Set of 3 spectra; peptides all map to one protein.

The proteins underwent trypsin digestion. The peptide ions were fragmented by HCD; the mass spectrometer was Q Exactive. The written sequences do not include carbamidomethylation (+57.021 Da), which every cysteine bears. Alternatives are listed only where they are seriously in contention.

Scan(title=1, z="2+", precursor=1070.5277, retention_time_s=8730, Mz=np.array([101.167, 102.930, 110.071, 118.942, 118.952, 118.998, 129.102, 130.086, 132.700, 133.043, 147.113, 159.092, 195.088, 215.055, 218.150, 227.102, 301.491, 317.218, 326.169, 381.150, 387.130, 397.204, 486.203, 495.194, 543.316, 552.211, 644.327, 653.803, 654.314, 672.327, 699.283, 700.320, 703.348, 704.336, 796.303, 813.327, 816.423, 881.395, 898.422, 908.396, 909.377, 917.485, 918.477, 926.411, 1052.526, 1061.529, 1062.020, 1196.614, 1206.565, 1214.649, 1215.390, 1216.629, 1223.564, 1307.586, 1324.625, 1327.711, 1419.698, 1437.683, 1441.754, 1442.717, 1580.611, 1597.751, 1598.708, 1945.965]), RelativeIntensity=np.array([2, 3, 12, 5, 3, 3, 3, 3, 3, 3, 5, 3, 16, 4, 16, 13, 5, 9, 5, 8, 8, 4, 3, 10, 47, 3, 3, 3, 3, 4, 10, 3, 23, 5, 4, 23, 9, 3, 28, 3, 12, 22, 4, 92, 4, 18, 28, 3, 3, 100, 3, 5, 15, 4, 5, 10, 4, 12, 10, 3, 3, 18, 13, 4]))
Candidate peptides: {"HGGENGFNIPTVTLCPEVAK": "99%"}
Matched peaks: 1214.65 is y11; 926.41 is b9; 543.32 is y5; 1062.02 is p-NH3^2; 813.33 is b8; 703.35 is y6; 917.49 is y8; 1597.75 is b15; 1061.53 is p-H2O^2; 218.15 is y2; 195.09 is b2; 1223.56 is b12; 227.10 is int(PE); 909.38 is b9-NH3; 110.07 is imm H; 699.28 is b7; 1441.75 is y13; 1327.71 is y12; 495.19 is b5; 816.42 is y7; 317.22 is y3; 381.15 is b4; 387.13 is int(CPE); 326.17 is int(PEV); 147.11 is y1; 1324.63 is b13; 1307.59 is b13-NH3; 1419.70 is b14-H2O; 397.20 is int(PEVA); 796.30 is b8-NH3; 1945.97 is y18; 552.21 is b6; 908.40 is b9-H2O; 129.10 is y1-H2O; 1206.57 is b12-NH3; 1196.61 is y11-H2O; 654.31 is b13-NH3^2; 130.09 is y1-NH3; 133.04 is imm C(cam); 486.20 is int(CPEV); 653.80 is b13-H2O^2

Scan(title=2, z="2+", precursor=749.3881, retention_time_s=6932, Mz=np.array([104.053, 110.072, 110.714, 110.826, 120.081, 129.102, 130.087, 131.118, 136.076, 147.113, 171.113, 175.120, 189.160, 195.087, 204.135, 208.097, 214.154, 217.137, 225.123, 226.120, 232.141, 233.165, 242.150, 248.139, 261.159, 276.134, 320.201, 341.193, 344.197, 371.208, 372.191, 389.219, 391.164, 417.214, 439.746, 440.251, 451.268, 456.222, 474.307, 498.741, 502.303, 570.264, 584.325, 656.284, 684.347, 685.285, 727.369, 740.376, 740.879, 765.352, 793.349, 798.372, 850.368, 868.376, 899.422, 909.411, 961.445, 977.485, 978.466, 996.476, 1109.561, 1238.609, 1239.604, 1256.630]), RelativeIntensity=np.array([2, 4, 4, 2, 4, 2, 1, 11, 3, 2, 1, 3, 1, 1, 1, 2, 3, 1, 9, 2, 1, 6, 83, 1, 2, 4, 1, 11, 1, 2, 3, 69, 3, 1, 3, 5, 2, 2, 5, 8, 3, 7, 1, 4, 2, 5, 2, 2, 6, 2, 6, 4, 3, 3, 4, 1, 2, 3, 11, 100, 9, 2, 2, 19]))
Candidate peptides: {"IQFIPTLDNDHGK": "99%"}
Matched peaks: 996.48 is y9; 242.15 is b2; 389.22 is b3; 1256.63 is y11; 978.47 is y9-H2O; 341.19 is y3; 225.12 is b2-NH3; 1109.56 is y10; 498.74 is y9^2; 570.26 is y5; 233.17 is int(FI-CO); 740.88 is p-NH3^2; 474.31 is a4; 685.29 is y6; 276.13 is int(QF); 110.07 is imm H; 798.37 is y7; 120.08 is imm F; 899.42 is y8; 372.19 is b3-NH3; 502.30 is b4; 214.15 is a2; 129.10 is y1-H2O; 456.22 is y4; 147.11 is y1; 261.16 is int(FI); 1239.60 is y11-NH3; 371.21 is b3-H2O; 1238.61 is y11-H2O; 204.14 is y2; 130.09 is y1-NH3; 248.14 is int(QF-CO); 195.09 is int(HG)

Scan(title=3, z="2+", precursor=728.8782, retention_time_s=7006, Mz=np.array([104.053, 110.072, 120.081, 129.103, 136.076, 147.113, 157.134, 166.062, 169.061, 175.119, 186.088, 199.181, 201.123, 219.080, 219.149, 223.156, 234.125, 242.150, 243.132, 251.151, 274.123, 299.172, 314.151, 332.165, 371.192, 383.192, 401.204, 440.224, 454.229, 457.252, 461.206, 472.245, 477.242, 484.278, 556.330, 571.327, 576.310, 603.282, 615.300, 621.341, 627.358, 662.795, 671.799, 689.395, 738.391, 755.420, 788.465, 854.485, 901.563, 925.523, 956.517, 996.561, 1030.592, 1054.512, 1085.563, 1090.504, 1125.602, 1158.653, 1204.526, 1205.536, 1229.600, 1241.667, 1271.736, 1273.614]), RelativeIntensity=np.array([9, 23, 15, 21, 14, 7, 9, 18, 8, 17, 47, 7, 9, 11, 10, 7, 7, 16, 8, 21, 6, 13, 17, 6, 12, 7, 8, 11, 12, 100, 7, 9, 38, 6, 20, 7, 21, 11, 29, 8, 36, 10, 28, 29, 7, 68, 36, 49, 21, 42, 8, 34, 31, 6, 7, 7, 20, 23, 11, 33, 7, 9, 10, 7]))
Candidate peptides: {"MSLEAAVQAVPGQR": "90%"}
Matched peaks: 457.25 is y4; 755.42 is y7; 854.49 is y8; 925.52 is y9; 627.36 is y6; 996.56 is y10; 1125.60 is y11; 314.15 is b3-H2O; 175.12 is y1; 242.15 is int(AAV); 371.19 is int(EAAV); 440.22 is y4-NH3; 603.28 is b6; 219.08 is b2; 104.05 is imm M; 401.20 is int(SLEA); 461.21 is b4; 738.39 is y7-NH3; 332.17 is b3
Another precursor seems to contribute: GQIQEIVLVGGSTR [z=2] - 186.09 is b2; 299.17 is b3; 477.24 is y5; 576.31 is y6; 689.40 is y7; 788.47 is y8; 1030.59 is y10; 1158.65 is y11; 1271.74 is y12

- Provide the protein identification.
  Ubiquitin carboxyl-terminal hydrolase CYLD (LOC420294, A0A8V0Y2H4, Gallus gallus).

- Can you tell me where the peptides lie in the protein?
  MSLEAAVQAVPGQR (101-114), IQFIPTLDNDHGK (186-198), HGGENGFNIPTVTLCPEVAK (726-745).

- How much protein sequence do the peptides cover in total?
  6%, that is 47 of 787 residues.